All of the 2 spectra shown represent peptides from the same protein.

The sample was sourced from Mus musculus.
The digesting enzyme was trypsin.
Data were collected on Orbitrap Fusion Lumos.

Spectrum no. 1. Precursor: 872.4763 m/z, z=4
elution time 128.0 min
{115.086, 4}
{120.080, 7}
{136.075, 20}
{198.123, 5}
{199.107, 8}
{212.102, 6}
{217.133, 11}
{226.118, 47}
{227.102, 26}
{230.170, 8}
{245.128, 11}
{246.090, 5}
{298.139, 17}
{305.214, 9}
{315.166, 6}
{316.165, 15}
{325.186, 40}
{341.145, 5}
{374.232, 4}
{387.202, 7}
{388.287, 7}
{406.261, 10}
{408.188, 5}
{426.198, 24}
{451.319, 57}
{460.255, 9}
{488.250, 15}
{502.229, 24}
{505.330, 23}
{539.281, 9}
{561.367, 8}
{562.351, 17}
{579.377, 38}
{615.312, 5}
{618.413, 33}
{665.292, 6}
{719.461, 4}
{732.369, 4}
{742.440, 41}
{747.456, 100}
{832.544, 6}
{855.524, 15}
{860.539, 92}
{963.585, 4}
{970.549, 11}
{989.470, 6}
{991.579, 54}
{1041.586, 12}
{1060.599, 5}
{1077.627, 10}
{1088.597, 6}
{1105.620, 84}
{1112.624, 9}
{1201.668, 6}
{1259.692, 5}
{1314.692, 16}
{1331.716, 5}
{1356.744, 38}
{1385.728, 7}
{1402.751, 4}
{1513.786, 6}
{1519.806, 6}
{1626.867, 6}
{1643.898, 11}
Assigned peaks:
120.08 immonium F
136.08 immonium Y
198.12 int(PQ-CO)
199.11 int(PE-CO)
212.10 int(NP)
217.13 int(PF-CO)
226.12 int(PQ)
227.10 int(PE)
245.13 int(PF)
246.09 int(MN)
298.14 int(PEA)
305.21 cleaved tag
316.17 int(PFA)
325.19 int(PQV)
341.15 int(NPE)
387.20 int(PFAA)
406.26 b1
408.19 int(YPF)
426.20 int(PEAQ)
451.32 y1
488.25 int(PQVY)
502.23 int(PFAAD)
505.33 b2
539.28 int(PEAQL)
561.37 y2-H2O
562.35 y2-NH3
579.38 y2
615.31 int(PFAADL)
618.41 b3
719.46 a4
732.37 int(PQVYPF)
742.44 y3
747.46 b4
832.54 a5
855.52 y4
860.54 b5
963.59 a6
970.55 y5
991.58 b6
1041.59 y6
1077.63 a7
1088.60 b7-NH3
1105.62 b7
1112.62 y7
1259.69 y8
1314.69 b9-NH3
1331.72 b9
1356.74 y9
1385.73 b10-NH3
1402.75 b10
1513.79 b11-NH3
1519.81 y10
1626.87 b12-NH3
1643.90 b12
Shortlist:
1. [TMTpro]-TVLELMNPEAQLPQVYPFAADLYQK[TMTpro]: 0.99

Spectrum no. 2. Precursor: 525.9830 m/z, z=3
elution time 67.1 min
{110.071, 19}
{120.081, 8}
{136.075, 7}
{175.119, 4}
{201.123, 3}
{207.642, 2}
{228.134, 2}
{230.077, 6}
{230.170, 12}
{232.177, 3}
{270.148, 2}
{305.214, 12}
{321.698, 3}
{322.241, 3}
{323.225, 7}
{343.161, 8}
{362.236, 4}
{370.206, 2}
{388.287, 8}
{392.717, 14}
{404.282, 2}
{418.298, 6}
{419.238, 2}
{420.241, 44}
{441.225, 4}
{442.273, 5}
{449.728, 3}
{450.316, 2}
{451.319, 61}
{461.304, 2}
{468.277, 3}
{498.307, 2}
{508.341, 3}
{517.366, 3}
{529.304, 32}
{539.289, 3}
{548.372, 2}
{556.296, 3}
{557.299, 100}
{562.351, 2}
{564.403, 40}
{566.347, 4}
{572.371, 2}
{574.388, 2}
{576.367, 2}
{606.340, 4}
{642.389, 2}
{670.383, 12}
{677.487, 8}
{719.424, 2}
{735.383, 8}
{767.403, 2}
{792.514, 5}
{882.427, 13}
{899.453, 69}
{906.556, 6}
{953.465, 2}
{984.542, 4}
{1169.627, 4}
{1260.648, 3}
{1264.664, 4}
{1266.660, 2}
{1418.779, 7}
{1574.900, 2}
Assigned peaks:
110.07 immonium H
228.13 int(IN)
230.08 int(ND)
270.15 b2-H2O++
305.21 cleaved tag
343.16 int(IND)
392.72 b4++
420.24 b1
441.23 b5-H2O++
451.32 y1
529.30 a2
539.29 b2-H2O
557.30 b2
564.40 y2
642.39 a3
670.38 b3
677.49 y3
767.40 b4-NH3
792.51 y4
882.43 b5-NH3
899.45 b5
906.56 y5
Shortlist:
1. [TMTpro]-DHINDIIK[TMTpro]: 0.99

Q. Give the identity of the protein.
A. Ras GTPase-activating-like protein IQGAP1 (Iqgap1, Q9JKF1).